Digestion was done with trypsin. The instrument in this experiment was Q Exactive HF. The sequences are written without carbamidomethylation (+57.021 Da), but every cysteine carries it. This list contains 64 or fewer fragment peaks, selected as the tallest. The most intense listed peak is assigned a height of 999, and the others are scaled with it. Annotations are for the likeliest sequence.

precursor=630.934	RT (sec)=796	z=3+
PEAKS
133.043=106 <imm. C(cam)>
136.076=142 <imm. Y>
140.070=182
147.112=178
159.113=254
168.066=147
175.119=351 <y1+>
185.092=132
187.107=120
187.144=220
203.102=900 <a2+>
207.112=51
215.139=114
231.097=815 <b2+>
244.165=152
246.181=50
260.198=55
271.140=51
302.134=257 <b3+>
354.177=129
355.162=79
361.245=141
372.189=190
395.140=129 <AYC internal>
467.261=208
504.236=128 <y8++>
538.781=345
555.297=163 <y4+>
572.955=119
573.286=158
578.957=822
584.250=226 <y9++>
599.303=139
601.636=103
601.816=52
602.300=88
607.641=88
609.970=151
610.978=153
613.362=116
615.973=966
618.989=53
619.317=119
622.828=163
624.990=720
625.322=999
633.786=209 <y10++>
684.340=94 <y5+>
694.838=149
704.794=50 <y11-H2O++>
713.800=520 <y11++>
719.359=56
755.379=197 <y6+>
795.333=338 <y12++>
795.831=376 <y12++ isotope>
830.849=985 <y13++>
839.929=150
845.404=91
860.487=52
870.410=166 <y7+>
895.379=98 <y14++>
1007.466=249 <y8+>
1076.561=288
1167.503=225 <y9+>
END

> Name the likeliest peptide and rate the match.
#1 TEAYCVCHDAEHKDR 0.99